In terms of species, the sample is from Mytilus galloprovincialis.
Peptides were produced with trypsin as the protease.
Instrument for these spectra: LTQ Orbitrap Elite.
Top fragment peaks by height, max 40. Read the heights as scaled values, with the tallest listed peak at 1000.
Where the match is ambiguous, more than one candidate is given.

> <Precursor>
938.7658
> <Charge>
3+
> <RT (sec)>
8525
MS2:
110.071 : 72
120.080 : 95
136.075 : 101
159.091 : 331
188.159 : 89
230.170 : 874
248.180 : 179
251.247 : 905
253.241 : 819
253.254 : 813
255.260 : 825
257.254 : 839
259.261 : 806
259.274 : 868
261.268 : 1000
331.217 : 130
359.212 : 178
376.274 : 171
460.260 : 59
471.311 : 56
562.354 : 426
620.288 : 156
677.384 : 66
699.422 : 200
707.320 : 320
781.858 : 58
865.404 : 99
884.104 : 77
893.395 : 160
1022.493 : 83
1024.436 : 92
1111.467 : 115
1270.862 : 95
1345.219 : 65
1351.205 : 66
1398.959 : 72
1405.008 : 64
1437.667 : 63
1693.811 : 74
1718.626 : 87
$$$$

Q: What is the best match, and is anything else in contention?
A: [TMT6plex]-ETC[Carbamidomethyl]SWMSFTYNRDETDWK[TMT6plex] (secure, 99%)

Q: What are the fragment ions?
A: 230.170 cleaved tag, 562.354 y2+, 159.091 W immonium, 707.320 b4+, 359.212 b1+, 376.274 y1+, 893.395 b5+, 620.288 b3+, 331.217 a1+, 1111.467 b7+, 136.075 Y immonium, 865.404 a5+, 120.080 F immonium, 1024.436 b6+, 1022.493 y6+, 677.384 y3+, 460.260 b2+